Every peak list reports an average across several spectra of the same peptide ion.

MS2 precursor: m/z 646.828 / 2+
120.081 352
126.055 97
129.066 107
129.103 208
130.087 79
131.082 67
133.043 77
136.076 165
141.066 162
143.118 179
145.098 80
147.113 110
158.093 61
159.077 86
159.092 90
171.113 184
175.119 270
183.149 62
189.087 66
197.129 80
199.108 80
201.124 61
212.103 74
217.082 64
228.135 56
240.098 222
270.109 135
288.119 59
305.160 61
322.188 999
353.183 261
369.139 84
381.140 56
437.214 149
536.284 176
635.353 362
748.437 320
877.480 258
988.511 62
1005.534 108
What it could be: {"GTEQEIVVDFR": "99%"}
PTMs: none
Molecular formula: C56H89N15O20
Calculated mass: 1291.6408 Da
Residues the ladder does not order: G1-T2
Interpreted peaks:
| m/z | ion |
|---|---|
| 175.119 | y1 |
| 322.188 | y2 |
| 437.214 | y3 |
| 536.284 | y4 |
| 635.353 | y5 |
| 748.437 | y6 |
| 877.480 | y7 |
| 1005.534 | y8 |
| 159.077 | b2 |
| 288.119 | b3 |
| 158.093 | y1-NH3 |
| 305.160 | y2-NH3 |
| 988.511 | y8-NH3 |
| 141.066 | b2-H2O |
| 270.109 | b3-H2O |
| 131.082 | a2 |
| 120.081 | F immonium |

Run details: Organism(s): Escherichia coli. Fragmentation: HCD.